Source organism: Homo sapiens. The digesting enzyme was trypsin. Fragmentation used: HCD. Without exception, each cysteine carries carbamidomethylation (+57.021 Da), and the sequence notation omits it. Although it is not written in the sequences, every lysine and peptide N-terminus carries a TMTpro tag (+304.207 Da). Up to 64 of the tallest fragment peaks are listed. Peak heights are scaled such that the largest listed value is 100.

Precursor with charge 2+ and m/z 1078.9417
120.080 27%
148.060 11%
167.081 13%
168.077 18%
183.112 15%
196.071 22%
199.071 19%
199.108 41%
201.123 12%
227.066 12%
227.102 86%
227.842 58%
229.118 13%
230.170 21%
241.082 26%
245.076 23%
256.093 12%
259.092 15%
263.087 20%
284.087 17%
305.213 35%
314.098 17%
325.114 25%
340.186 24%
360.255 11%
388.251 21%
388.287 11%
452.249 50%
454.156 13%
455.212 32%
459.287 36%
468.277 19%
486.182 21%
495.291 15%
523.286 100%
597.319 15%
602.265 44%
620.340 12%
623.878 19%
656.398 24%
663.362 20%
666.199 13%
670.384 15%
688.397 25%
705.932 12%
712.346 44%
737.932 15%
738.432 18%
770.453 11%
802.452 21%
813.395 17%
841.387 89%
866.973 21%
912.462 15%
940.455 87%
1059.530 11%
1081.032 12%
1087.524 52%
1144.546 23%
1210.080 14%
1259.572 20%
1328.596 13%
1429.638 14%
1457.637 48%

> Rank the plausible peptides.
  YEDEVFGDS(+79.97)EPELDE [0.99]

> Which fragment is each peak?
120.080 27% [immonium F]
148.060 11% [y1]
167.081 13% [?]
168.077 18% [?]
183.112 15% [?]
196.071 22% [?]
199.071 19% [?]
199.108 41% [?]
201.123 12% [?]
227.066 12% [?]
227.102 86% [?]
227.842 58% [?]
229.118 13% [?]
230.170 21% [?]
241.082 26% [?]
245.076 23% [y2-H2O]
256.093 12% [?]
259.092 15% [?]
263.087 20% [y2]
284.087 17% [?]
305.213 35% [intact tag]
314.098 17% [?]
325.114 25% [?]
340.186 24% [int. PEL]
360.255 11% [?]
388.251 21% [?]
388.287 11% [?]
452.249 50% [?]
454.156 13% [?]
455.212 32% [int. PELD]
459.287 36% [?]
468.277 19% [b1]
486.182 21% [?]
495.291 15% [?]
523.286 100% [?]
597.319 15% [b2]
602.265 44% [y5]
620.340 12% [?]
623.878 19% [?]
656.398 24% [?]
663.362 20% [?]
666.199 13% [?]
670.384 15% [?]
688.397 25% [?]
705.932 12% [?]
712.346 44% [b3]
737.932 15% [?]
738.432 18% [?]
770.453 11% [?]
802.452 21% [?]
813.395 17% [a4]
841.387 89% [b4]
866.973 21% [?]
912.462 15% [a5]
940.455 87% [b5]
1059.530 11% [a6]
1081.032 12% [?]
1087.524 52% [b6]
1144.546 23% [b7]
1210.080 14% [?]
1259.572 20% [b8]
1328.596 13% [b9-H3PO4]
1429.638 14% [?]
1457.637 48% [b10-H3PO4]

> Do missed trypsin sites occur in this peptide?
No, none.

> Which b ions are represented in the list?
b1, b2, b3, b4, b5, b6, b7 and b8.

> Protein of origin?
Ras GTPase-activating protein-binding protein 2 (G3BP2, Q9UN86), residues 133 to 147.

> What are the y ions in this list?
y1, y2 and y5.